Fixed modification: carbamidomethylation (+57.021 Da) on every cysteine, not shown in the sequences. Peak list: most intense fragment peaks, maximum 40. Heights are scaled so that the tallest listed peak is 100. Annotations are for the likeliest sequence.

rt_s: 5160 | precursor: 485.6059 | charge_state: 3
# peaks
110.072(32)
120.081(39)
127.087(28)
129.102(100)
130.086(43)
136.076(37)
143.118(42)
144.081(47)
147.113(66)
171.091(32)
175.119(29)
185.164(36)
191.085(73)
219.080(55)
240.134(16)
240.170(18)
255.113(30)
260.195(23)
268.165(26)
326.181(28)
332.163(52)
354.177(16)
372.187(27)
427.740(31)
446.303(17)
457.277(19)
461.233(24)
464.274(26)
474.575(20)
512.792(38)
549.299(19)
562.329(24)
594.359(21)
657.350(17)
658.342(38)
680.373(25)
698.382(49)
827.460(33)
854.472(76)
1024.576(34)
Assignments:
147.11: y1
260.20: y2
698.38: y6
854.47: y8
427.74: y8^2
1024.58: y10
512.79: y10^2
562.33: y11^2
219.08: b2
332.16: b3
129.10: y1-18
130.09: y1-17
680.37: y6-18
268.17: b3-64
594.36: b7-64
191.09: a2
464.27: parent-64^3
110.07: imm H
Top hit: M[Oxidation]ALVGLGVS[Formyl]HSVLK
Posterior probability: 75%
Close rivals: M[Oxidation]ALVGLGVSHS[Formyl]VLK (10%)
Too few site-determining ions to place the modification firmly.
Observed mass: 1453.796 Da

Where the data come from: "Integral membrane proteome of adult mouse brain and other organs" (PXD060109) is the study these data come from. The sample originates from Mus musculus. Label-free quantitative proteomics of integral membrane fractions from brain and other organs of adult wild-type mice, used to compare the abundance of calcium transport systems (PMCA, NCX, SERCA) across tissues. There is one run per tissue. Proteolysis: trypsin.